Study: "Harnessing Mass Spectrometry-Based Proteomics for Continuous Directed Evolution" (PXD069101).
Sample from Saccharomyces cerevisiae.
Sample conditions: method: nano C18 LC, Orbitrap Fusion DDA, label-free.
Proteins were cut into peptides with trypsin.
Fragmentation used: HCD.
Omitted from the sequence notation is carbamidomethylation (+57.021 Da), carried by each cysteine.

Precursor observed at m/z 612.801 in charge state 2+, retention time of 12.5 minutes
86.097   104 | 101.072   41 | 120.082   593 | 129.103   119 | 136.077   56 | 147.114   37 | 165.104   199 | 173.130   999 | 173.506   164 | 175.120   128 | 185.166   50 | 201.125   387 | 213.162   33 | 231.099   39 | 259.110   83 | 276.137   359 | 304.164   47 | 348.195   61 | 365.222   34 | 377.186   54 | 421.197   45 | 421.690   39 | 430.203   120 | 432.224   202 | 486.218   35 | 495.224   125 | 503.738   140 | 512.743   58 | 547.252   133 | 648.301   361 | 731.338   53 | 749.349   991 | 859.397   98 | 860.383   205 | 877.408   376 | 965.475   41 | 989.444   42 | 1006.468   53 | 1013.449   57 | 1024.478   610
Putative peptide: SIFQTTDQER (secure, 99%)
Modifications: none
Bond coverage: 8 of 9
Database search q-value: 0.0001
Species: Saccharomyces cerevisiae
Assigned peaks:
86.097   104 "immonium L/I" | 101.072   41 "immonium Q" | 120.082   593 "immonium F" | 129.103   119 "n/a" | 136.077   56 "n/a" | 147.114   37 "n/a" | 165.104   199 "n/a" | 173.130   999 "a2+" | 173.506   164 "n/a" | 175.120   128 "y1+" | 185.166   50 "n/a" | 201.125   387 "b2+" | 213.162   33 "n/a" | 231.099   39 "n/a" | 259.110   83 "n/a" | 276.137   359 "internal FQ" | 304.164   47 "y2+" | 348.195   61 "b3+" | 365.222   34 "n/a" | 377.186   54 "internal FQT" | 421.197   45 "n/a" | 421.690   39 "n/a" | 430.203   120 "y7-H2O++" | 432.224   202 "y3+" | 486.218   35 "n/a" | 495.224   125 "n/a" | 503.738   140 "y8-H2O++" | 512.743   58 "y8++" | 547.252   133 "y4+" | 648.301   361 "y5+" | 731.338   53 "y6-H2O+" | 749.349   991 "y6+" | 859.397   98 "y7-H2O+" | 860.383   205 "y7-NH3+" | 877.408   376 "y7+" | 965.475   41 "n/a" | 989.444   42 "n/a" | 1006.468   53 "y8-H2O+" | 1013.449   57 "n/a" | 1024.478   610 "y8+"